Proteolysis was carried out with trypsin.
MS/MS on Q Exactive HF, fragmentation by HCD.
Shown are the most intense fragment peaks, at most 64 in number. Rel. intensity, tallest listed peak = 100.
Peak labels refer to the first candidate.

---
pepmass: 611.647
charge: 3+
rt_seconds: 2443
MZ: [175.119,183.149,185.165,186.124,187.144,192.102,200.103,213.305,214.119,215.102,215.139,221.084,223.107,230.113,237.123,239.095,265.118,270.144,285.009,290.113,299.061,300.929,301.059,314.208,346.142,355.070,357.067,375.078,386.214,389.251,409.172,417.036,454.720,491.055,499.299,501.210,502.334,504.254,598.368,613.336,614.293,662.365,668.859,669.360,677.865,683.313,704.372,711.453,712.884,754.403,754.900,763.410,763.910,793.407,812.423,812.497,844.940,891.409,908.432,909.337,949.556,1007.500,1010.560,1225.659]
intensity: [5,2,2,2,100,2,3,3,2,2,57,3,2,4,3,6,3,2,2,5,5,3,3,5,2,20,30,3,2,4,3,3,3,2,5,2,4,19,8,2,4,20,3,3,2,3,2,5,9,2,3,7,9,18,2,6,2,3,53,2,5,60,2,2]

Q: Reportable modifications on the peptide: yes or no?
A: No reportable modification.

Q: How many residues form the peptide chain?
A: Peptide length = 16 residues.

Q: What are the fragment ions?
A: 230.113 (y2); 290.113 (b3-H2O); 386.214 (y3); 409.172 (b4); 499.299 (y4); 598.368 (y5); 613.336 (y10(2+)); 668.859 (y11-NH3(2+)); 669.360 (y11-NH3(2+) M+1); 704.372 (y12-NH3(2+)); 711.453 (y6); 712.884 (y12(2+)); 754.403 (y13-H2O(2+)); 754.900 (y13-NH3(2+)); 763.410 (y13(2+)); 763.910 (y13(2+) M+1); 793.407 (b14-H2O(2+)); 812.497 (y7); 844.940 (y14(2+)); 949.556 (y8); 1225.659 (y10)

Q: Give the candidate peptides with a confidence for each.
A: GSYTAQFEHTIVLRPN (confidence 99%)

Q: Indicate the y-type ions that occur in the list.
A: y2, y3, y4, y5, y6, y7, y8, y10, y12, y13 and y14.

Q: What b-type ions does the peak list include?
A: b4.